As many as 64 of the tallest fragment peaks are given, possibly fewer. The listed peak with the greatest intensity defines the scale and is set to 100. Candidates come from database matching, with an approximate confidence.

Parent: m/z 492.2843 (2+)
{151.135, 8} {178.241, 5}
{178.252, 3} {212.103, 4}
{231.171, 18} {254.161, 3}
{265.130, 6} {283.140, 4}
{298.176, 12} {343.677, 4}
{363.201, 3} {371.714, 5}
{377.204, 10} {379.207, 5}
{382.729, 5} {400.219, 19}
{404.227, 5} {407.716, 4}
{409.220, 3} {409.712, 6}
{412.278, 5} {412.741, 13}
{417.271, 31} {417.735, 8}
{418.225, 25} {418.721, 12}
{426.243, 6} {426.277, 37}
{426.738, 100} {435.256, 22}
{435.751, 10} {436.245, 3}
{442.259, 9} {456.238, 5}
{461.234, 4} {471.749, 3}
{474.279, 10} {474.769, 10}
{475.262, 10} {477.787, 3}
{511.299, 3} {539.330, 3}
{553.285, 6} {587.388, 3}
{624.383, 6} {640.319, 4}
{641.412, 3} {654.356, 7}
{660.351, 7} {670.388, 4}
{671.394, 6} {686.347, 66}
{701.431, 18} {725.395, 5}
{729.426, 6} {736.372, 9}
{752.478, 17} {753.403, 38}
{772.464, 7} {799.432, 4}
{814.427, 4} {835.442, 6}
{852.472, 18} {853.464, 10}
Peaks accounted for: b8^2 = 426.738, b7 = 753.403, b8-17^2 = 418.225, y6 = 701.431, b8 = 852.472, y2 = 231.171, b7^2 = 377.204, b7-17 = 736.372, b8-18^2 = 417.735, y7 = 772.464, b8-17 = 835.442, b3-18 = 265.130, b5 = 553.285, b2 = 212.103, b6 = 640.319, b3 = 283.140, y5 = 587.388
Suggested sequence: NPANRSLVL (0.99)
PTMs: none
Theoretical neutral mass: 982.5560 Da
Taxon: Homo sapiens
Precursor neutral mass: 982.554 Da

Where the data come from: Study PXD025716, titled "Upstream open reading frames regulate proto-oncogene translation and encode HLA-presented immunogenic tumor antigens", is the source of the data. Derived from Homo sapiens. Recorded for this sample: material: CD34-enriched hematopoietic progenitor cells from mobilized blood; clinical group: benign (no hematological malignancy); extract: HLA class I peptides (W6/32 immunoaffinity); method: nano-LC-MS/MS, Orbitrap Fusion Lumos, CID, positive. No protease was added before measurement. Precursor fragmentation: CID.